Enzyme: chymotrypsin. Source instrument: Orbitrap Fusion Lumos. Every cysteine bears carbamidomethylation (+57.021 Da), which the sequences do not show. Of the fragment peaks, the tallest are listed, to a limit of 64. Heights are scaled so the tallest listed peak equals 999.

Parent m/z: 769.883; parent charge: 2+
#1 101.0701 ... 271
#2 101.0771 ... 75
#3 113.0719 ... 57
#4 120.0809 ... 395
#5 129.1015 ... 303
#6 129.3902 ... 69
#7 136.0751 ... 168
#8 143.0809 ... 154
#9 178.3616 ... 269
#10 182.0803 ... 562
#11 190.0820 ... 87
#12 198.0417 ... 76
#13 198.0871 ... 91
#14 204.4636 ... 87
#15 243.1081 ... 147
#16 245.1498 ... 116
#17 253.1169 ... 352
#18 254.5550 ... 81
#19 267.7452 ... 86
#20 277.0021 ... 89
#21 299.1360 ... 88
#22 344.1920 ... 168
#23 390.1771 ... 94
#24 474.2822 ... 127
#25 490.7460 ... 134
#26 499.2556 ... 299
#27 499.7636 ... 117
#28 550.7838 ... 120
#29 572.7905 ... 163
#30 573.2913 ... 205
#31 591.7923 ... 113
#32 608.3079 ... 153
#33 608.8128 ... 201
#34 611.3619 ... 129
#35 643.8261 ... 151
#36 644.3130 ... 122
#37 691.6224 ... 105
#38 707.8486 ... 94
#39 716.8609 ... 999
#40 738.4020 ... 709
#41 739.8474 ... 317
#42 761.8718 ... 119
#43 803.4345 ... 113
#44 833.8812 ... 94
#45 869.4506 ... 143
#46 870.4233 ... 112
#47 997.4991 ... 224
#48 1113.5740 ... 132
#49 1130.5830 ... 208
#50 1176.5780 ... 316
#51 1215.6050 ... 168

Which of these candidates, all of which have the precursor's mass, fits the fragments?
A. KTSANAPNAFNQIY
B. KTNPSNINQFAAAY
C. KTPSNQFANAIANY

KTNPSNINQFAAAY, candidate B. Matched b and y ions: 2 for A, 10 for B and 1 for C.

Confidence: 99%
Peak assignments:
| m/z | ion |
|---|---|
| 101.0701 | immonium Q |
| 120.0809 | immonium F |
| 136.0751 | immonium Y |
| 182.0803 | y1 |
| 253.1169 | y2 |
| 299.1360 | int. NPS |
| 344.1920 | b3 |
| 390.1771 | int. NQF |
| 490.7460 | b9-NH3 2+ |
| 499.2556 | b9 2+ |
| 572.7905 | b10 2+ |
| 573.2913 | b10 2+ isotope |
| 608.3079 | b11 2+ |
| 608.8128 | b11 2+ isotope |
| 643.8261 | b12 2+ |
| 869.4506 | b8 |
| 997.4991 | b9 |
| 1215.6050 | b11 |